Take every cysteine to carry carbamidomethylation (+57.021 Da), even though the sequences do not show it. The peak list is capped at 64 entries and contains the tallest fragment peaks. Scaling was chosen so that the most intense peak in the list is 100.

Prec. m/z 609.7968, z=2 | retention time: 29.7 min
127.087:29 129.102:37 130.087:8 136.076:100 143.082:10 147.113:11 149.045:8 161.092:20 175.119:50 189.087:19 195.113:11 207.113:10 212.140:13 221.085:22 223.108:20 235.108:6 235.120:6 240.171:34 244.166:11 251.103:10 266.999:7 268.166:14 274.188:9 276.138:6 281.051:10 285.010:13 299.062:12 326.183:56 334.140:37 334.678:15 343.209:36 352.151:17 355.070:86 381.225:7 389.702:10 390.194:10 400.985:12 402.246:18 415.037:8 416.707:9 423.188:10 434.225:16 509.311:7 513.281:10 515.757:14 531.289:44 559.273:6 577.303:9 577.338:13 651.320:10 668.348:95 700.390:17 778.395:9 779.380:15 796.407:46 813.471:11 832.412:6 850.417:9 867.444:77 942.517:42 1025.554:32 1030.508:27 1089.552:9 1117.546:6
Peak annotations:
  136.076 imm. Y
  161.092 a2
  175.119 y1
  189.087 b2
  207.113 internal YA-CO
  223.108 internal SY-CO
  235.108 internal YA
  251.103 internal SY
  274.188 y2
  334.140 b3-H2O
  334.678 y5++
  352.151 b3
  390.194 y6-NH3++
  402.246 y3
  423.188 b4
  434.225 y7++
  513.281 y4-H2O
  515.757 y8++
  531.289 y4
  559.273 y9++
  651.320 y5-NH3
  668.348 y5
  779.380 y6-NH3
  796.407 y6
  850.417 y7-NH3
  867.444 y7
  1030.508 y8
  1117.546 y9
Interpretation: TSYAQHQ[Deamidated]QVR
How sure: probable, 95%
Other possibilities: TSYAQHQQ[Deamidated]VR [unlikely, 5%]
Localization is not certain.
Mods: deamidation on Q7
Theoretical neutral mass: 1217.5789 Da
Explained intensity: 53%
Protein: Small ribosomal subunit protein eS1 (RPS3A, P61247)
Residues whose order the peaks leave open: none

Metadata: Derived from Homo sapiens. Conditions of this sample: clinical group: histologically normal; time: fetal; material: brain; extract: basic reversed-phase peptide fractionation; method: basic reversed-phase fractionation, LTQ Orbitrap Elite; fraction: 01. Proteins were digested with trypsin. Tandem mass spectra were obtained by HCD.